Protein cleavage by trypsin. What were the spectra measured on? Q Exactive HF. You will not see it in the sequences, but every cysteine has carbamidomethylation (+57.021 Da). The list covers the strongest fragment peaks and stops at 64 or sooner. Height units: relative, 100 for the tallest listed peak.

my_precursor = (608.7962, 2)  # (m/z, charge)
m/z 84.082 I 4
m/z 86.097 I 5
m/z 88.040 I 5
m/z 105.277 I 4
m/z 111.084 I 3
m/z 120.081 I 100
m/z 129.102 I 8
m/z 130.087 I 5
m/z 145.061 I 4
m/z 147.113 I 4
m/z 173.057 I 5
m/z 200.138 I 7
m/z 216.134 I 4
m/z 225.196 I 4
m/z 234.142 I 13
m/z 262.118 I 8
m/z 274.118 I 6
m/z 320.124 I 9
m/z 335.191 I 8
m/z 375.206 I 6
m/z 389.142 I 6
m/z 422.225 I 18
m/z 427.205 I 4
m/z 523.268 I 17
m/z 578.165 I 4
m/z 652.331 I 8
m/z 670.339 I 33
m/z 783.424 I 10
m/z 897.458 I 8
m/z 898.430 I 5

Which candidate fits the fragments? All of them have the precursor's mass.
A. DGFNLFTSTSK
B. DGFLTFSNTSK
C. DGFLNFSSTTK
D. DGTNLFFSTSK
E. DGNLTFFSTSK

A
b and y ions that find a matching peak: 10 for A, 6 for B, 6 for C, 5 for D and 5 for E.

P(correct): 99%
Interpreted peaks: 147.113 [y1 +K], 234.142 [y2 +S], 335.191 [y3 +T], 422.225 [y4 +S], 523.268 [y5 +T], 670.339 [y6 +F], 783.424 [y7 +L], 897.458 [y8 +N], 173.057 [b2 +DG], 320.124 [b3 +F], 129.102 [y1-H2O], 130.087 [y1-NH3], 216.134 [y2-H2O], 652.331 [y6-H2O], 88.040 [a1], 145.061 [a2], 262.118 [int. FN], 84.082 [imm(K-NH3)], 86.097 [imm(L/I)], 120.081 [imm(F)]